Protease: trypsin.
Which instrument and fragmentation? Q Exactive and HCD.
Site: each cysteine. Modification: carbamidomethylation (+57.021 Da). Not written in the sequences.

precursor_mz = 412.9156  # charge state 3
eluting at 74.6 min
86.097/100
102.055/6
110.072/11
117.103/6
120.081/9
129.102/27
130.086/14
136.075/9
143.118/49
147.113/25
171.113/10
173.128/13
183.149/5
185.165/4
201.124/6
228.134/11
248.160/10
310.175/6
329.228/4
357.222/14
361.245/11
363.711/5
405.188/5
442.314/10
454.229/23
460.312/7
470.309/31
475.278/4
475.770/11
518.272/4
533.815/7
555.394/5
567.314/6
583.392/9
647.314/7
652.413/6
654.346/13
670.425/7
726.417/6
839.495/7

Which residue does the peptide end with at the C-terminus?
K, lysine.

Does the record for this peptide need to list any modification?
No modification to report.

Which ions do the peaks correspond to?
147.11 -> y1 | 460.31 -> y4 | 726.42 -> y6 | 363.71 -> y6++ | 839.50 -> y7 | 533.82 -> y9++ | 171.11 -> b2 | 129.10 -> y1-H2O | 130.09 -> y1-NH3 | 475.28 -> y8-H2O++ | 475.77 -> y8-NH3++ | 143.12 -> a2 | 173.13 -> LS-CO internal | 201.12 -> LS internal | 228.13 -> VQ internal | 86.10 -> immonium L/I | 102.06 -> immonium E | 110.07 -> immonium H

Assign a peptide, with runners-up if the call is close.
GIVQLHELSLK
Probability: 90%
Probably co-isolated: RSILLSIGSYK (3+, m/z 412.92): 310.18 -> y2 | 357.22 -> b3 | 454.23 -> y4 | 470.31 -> b4 | 567.31 -> y5 | 583.39 -> b5 | 654.35 -> y6 | 670.43 -> b6